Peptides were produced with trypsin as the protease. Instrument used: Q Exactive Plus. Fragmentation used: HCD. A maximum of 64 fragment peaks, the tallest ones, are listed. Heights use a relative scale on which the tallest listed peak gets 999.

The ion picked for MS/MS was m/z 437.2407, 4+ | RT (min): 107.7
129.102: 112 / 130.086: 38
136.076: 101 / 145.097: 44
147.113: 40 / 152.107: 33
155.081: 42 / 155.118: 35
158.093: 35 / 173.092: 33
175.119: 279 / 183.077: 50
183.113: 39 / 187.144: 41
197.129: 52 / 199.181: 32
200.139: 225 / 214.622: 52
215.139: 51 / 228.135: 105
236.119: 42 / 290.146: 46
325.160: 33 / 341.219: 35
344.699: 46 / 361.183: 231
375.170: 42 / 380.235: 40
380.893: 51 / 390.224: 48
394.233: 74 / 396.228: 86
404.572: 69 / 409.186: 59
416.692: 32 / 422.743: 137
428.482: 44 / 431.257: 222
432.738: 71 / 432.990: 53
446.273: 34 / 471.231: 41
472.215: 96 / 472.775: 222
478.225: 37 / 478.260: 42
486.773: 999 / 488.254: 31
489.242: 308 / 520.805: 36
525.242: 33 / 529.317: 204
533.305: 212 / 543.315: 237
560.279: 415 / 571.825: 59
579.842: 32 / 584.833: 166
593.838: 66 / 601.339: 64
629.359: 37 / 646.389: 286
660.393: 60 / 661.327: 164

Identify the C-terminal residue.
R, that is, arginine.

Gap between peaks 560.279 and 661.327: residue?
The residue matching the gap of 101.048 is threonine (T), residue mass 101.048.

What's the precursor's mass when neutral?
It comes to 1744.934 Da, via (m/z − 1.00728) × 4.

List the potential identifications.
RRDFLVGQLTAQADR
Confidence in the match: 0.99

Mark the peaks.
TA-CO internal = 145.097 | TA-H2O internal = 155.081 | y1-NH3 = 158.093 | TA internal = 173.092 | y1 = 175.119 | LT-CO internal = 187.144 | LT-H2O internal = 197.129 | b3++ = 214.622 | LT internal = 215.139 | y4-H2O++ = 236.119 | y2 = 290.146 | b5++ = 344.699 | y3 = 361.183 | b6++ = 394.233 | b10+++ = 396.228 | b7++ = 422.743 | precursor-H2O++++ = 432.738 | precursor-H2O++++ iso1 = 432.990 | y4-H2O = 471.231 | y4-NH3 = 472.215 | b8-NH3++ = 478.260 | b8++ = 486.773 | y4 = 489.242 | b9++ = 543.315 | y5 = 560.279 | b10-H2O++ = 584.833 | b10++ = 593.838 | b11++ = 629.359 | y6 = 661.327

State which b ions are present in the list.
b3, b5, b6, b7, b8, b9, b10 and b11.

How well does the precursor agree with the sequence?
The mass error is +0.2 ppm, as the calculated m/z is 437.2406.

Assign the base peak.
The ion observed at m/z 486.773 is b8++. It represents the first 8 residues (RRDFLVGQ), charge 2+.

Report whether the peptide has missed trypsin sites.
Missed sites: 2, after R1 and R2.